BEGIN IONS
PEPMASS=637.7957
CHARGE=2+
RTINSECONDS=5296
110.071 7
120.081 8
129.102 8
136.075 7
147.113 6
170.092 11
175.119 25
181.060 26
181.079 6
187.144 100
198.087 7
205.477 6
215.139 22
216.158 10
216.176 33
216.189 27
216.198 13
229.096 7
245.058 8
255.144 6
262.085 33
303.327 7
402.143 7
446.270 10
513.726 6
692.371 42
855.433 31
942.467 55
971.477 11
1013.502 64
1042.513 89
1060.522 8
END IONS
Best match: NM(+15.99)ASYGFEALR
Posterior probability: 0.99
Modifications: oxidation on M2 | Molecular formula: C55H83N15O18S | Calculated monoisotopic mass: 1273.5761 Da | Precursor error: +0.6 ppm | Cleavages seen: 5 of 10 | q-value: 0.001 | Source protein: Histidinol-phosphate aminotransferase (hisC, B9LA41) | Residues: 326-336 | Order taken from the database: N1-M2, G6-L10
Explained peaks:
Imm-F	120.081
Imm-Y	136.075
y1	175.119
b2-CH4SO	198.087
b2-NH3	245.058
b2	262.085
b4-H2O	402.143
y6	692.371
y7	855.433
y8	942.467
y9	1013.502

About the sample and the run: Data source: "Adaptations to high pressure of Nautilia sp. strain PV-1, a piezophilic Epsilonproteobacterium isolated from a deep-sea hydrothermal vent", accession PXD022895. The specimen is from Nautilia sp. PV-1. The study examines how hydrostatic pressure affects protein expression in a piezophilic, thermophilic, chemolithoautotrophic deep-sea vent bacterium. Cells were grown in a high-pressure continuous culture at high pressure (20 MPa) and low pressure, and in low-pressure batch culture, and compared by label-free spectral-counting proteomics with two biological and two technical replicates. Digestion enzyme: trypsin. Data acquired on Q Exactive HF.